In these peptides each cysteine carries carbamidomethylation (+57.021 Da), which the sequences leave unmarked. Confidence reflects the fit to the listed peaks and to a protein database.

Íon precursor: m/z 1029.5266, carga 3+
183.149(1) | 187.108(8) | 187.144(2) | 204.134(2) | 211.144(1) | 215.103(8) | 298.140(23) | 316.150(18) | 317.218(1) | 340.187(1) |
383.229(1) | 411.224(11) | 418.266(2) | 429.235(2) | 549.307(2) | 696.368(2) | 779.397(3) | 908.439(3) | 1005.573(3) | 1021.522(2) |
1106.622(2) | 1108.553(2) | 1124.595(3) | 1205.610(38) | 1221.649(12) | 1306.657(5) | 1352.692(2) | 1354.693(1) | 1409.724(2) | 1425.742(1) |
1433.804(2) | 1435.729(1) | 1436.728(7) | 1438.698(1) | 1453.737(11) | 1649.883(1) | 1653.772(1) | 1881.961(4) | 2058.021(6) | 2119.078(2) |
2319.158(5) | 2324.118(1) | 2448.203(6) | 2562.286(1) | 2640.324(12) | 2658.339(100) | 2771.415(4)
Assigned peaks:
204.134  y2
317.218  y3
418.266  y4
549.307  y5
779.397  y7
908.439  y8
1021.522  y9
1108.553  y10
1205.610  y11
1306.657  y12
1653.772  y15
2119.078  y19
2319.158  y21
2448.203  y22
2658.339  y24
2771.415  y25
1436.728  y26++
215.103  b2
316.150  b3
429.235  b4
1124.595  b10
1221.649  b11
1433.804  b13
1649.883  b15
1881.961  b17
2640.324  y24-H2O
298.140  b3-H2O
411.224  b4-H2O
187.108  a2
183.149  int. LP-CO
211.144  int. LP
340.187  int. PLE
696.368  int. PLEAER
Peptide call: DVTLPLEAERPLVTDMTPSLETEMTLGK
How sure: almost certain, 99%
Elemental formula: C133H224N32O47S2 | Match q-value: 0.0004 | Species: Mus musculus | Precursor neutral mass: 3085.558 Da

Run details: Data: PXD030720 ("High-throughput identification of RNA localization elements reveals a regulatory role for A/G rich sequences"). Organism(s): Mus musculus. Sample details: material: RNA pull-down eluate from differentiated neuronal cell lysate; extract: desthiobiotinylated RNA affinity purification. The protease here was trypsin. Analysis was carried out on Q Exactive HF. Note that fragments of known charge are reported as if singly charged.